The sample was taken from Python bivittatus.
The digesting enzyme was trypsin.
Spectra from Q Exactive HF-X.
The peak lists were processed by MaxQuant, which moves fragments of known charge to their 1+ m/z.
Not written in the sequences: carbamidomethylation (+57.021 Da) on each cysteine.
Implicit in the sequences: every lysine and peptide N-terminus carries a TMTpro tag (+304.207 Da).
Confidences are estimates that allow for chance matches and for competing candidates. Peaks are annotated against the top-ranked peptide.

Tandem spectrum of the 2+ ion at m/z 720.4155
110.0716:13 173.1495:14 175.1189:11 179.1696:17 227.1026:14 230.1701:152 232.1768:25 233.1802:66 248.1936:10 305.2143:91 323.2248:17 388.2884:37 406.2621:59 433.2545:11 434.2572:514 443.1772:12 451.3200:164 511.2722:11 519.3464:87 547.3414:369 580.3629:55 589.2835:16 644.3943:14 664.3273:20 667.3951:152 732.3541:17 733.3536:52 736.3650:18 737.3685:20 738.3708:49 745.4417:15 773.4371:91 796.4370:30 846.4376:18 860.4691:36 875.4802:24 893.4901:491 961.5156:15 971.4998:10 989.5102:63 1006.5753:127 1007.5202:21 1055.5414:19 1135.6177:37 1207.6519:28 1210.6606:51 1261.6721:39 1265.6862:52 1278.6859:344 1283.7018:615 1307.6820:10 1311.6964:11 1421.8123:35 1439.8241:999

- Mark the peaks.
  y1 = 451.3200; y2 = 580.3629; y3 = 667.3951; y4 = 796.4370; y5 = 893.4901; y6 = 1006.5753; b1 = 434.2572; b2 = 547.3414; b3 = 644.3943; b4 = 773.4371; b5 = 860.4691; b6 = 989.5102; y5-H2O = 875.4802; b6-H2O = 971.4998; a1 = 406.2621; a2 = 519.3464; a4 = 745.4417; a6 = 961.5156; prec = 1439.8241; internal PE = 227.1026; internal PESE = 443.1772; cleaved tag = 305.2143

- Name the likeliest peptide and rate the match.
  * ELPESEK	confident

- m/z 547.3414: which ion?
  m/z 547.3414 is identified as b2, representing the first 2 residues (EL), charge 1+.

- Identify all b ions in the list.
  b1, b2, b3, b4, b5 and b6.

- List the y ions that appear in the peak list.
  y1, y2, y3, y4, y5 and y6.